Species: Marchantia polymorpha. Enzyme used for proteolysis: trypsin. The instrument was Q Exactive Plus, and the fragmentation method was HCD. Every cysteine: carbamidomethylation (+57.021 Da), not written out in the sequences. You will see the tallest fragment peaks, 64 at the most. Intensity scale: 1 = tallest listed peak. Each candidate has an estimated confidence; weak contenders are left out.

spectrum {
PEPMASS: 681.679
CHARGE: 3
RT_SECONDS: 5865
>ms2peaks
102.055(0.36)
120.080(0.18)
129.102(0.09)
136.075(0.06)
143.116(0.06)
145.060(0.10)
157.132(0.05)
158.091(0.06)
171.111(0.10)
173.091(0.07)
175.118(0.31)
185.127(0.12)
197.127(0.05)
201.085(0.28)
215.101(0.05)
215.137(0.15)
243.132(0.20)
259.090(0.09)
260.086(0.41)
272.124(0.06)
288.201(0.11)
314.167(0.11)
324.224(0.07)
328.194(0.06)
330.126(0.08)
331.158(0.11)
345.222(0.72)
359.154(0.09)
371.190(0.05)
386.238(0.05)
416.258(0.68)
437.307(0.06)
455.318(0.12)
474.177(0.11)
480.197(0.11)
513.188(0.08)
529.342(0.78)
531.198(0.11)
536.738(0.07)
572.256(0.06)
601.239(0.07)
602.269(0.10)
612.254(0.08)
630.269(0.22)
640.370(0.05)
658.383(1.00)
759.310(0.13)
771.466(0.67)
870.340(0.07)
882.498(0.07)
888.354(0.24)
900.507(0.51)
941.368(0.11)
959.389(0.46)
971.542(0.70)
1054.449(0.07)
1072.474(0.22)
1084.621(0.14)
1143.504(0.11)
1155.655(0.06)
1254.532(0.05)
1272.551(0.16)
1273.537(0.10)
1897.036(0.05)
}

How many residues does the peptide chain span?
The peptide is 20 residues long.

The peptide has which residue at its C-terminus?
R, that is, arginine.

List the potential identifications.
* SGDVDGVEEALAELEIAGIR: 99%

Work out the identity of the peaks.
175.118 [y1]; 288.201 [y2]; 345.222 [y3]; 416.258 [y4]; 529.342 [y5]; 658.383 [y6]; 771.466 [y7]; 386.238 [y7^2+]; 900.507 [y8]; 971.542 [y9]; 1084.621 [y10]; 1155.655 [y11]; 145.060 [b2]; 260.086 [b3]; 359.154 [b4]; 474.177 [b5]; 531.198 [b6]; 630.269 [b7]; 759.310 [b8]; 888.354 [b9]; 959.389 [b10]; 1072.474 [b11]; 1143.504 [b12]; 1272.551 [b13]; 158.091 [y1-NH3]; 328.194 [y3-NH3]; 640.370 [y6-H2O]; 882.498 [y8-H2O]; 513.188 [b6-H2O]; 612.254 [b7-H2O]; 870.340 [b9-H2O]; 1254.532 [b13-H2O]; 331.158 [a4]; 143.116 [internal GI-CO]; 157.132 [internal AL-CO]; 171.111 [internal GI]; 173.091 [internal EA-CO]; 185.127 [internal AL]; 201.085 [internal EA]; 215.101 [internal DV]; 215.137 [internal EL-CO]; 243.132 [internal EL]; 259.090 [internal EE]; 272.124 [internal GDV]; 314.167 [internal EAL]; 330.126 [internal DVD]; 371.190 [internal VDGV]; 102.055 [E immonium]

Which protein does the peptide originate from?
SAP domain-containing protein (AXG93_4324s1300, A0A176W175), residues 278 to 297.

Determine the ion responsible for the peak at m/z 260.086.
The peak at m/z 260.086 is the ion b3, which here means the first 3 residues (SGD), charge 1+.